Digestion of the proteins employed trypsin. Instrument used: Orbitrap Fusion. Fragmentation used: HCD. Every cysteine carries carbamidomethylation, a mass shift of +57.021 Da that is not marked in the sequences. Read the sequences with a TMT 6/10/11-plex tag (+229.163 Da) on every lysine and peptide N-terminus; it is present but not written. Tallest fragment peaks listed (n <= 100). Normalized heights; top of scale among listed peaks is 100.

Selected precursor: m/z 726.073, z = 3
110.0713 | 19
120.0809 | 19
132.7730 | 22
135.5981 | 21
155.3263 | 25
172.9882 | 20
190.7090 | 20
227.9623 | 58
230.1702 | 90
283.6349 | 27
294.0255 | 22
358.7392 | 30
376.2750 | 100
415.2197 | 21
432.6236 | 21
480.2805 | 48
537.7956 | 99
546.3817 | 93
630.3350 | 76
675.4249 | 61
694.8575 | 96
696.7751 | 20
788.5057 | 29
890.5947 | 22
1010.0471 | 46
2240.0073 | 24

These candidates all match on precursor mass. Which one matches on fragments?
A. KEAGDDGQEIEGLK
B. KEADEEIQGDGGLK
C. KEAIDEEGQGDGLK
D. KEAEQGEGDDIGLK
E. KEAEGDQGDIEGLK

A - KEAGDDGQEIEGLK. Compare the matched b and y ions: 9 for A, 3 for B, 3 for C, 3 for D and 6 for E.

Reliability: 99%
Assigned peaks: 230.1702 [whole tag] | 358.7392 [b2^2] | 376.2750 [y1] | 480.2805 [b5^2] | 537.7956 [b6^2] | 546.3817 [y3] | 630.3350 [b8^2] | 675.4249 [y4] | 694.8575 [b9^2] | 788.5057 [y5]